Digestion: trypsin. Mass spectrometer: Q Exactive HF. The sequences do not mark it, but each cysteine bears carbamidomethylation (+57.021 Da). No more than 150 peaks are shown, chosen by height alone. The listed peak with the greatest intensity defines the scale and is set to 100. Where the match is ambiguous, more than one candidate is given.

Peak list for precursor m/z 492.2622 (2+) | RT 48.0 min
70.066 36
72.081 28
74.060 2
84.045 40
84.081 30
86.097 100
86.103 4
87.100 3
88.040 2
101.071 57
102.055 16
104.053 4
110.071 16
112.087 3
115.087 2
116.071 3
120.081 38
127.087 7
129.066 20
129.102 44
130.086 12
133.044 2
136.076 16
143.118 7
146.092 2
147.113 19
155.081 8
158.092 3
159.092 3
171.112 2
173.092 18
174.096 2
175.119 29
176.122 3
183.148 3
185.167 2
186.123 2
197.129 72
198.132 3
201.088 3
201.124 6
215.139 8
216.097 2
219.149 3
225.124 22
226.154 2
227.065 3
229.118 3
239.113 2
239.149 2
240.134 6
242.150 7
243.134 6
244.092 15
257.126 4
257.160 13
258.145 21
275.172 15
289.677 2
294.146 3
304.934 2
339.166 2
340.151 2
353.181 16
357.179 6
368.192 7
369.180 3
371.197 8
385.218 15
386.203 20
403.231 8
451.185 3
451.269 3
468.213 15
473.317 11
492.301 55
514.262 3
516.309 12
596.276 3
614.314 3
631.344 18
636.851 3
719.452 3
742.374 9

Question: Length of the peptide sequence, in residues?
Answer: The peptide has 8 residues.

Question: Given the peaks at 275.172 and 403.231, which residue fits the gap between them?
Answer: Measured gap 128.059 versus residue mass 128.059: a match to glutamine (Q).

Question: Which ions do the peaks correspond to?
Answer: y1 +K (147.113); y2 +Q (275.172); y3 +Q (403.231); y4 +L (516.309); y5 +D (631.344); b2 +(-17.03)-QI (225.124); b3 +Q (353.181); b4 +D (468.213); y1-H2O (129.102); y1-NH3 (130.086); y2-H2O (257.160); y2-NH3 (258.145); y3-H2O (385.218); y3-NH3 (386.203); y5-NH3 (614.314); y6-NH3 (742.374); y6-H2O(2+) (371.197); b4-NH3 (451.185); a1 (84.045); a2 (197.129); internal DL-CO (201.124); internal QD-CO (216.097); internal DL (229.118); internal IQ (242.150); internal QD (244.092); internal QQ (257.126); internal IQD (357.179); immonium K-NH3 (84.081); immonium L/I (86.097); immonium D (88.040); immonium Q (101.071); immonium L/I isotope (87.100); a2 isotope (198.132)

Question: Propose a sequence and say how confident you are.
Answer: (-17.03)-QIQDLQQK (confidence 0.99)